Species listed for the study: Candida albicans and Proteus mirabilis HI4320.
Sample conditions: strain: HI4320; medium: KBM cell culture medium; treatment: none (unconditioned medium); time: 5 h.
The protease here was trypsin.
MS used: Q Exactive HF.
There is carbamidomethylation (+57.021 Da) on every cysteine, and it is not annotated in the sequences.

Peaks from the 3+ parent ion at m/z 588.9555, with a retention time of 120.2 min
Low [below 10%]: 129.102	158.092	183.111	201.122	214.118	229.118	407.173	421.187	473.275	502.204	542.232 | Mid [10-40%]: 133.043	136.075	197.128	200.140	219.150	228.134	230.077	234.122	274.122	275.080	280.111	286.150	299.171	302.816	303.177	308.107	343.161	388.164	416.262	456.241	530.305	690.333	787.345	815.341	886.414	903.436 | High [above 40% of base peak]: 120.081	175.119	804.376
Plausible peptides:
1. LDNLCFVVNCNLQR, near certain, 99%
Modified residues: only the fixed ones; Theoretical neutral mass: 1763.8447 Da; Precursor error: -0.0 ppm; Matched intensity: 77%; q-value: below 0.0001; Protein: Pyruvate dehydrogenase E1 component (aceE, B4F0Y8); Residues the ladder does not order: L1-D2, C5-V8
Fragment ions: 120.081 (imm. F); 133.043 (imm. C(cam)); 158.092 (y1-NH3+); 175.119 (y1+); 200.140 (internal-NL-CO); 201.122 (a2+); 214.118 (internal-VN); 228.134 (internal-NL); 229.118 (b2+); 230.077 (internal-DN); 274.122 (internal-LC); 275.080 (internal-NC); 280.111 (internal-CF-CO); 286.150 (y2-NH3+); 303.177 (y2+); 308.107 (internal-CF); 343.161 (b3+); 388.164 (internal-NLC); 407.173 (internal-CFV); 416.262 (y3+); 421.187 (internal-LCF); 456.241 (b4+); 502.204 (internal-NCNL); 530.305 (y4+); 690.333 (y5+); 787.345 (y6-NH3+); 804.376 (y6+); 886.414 (y7-NH3+)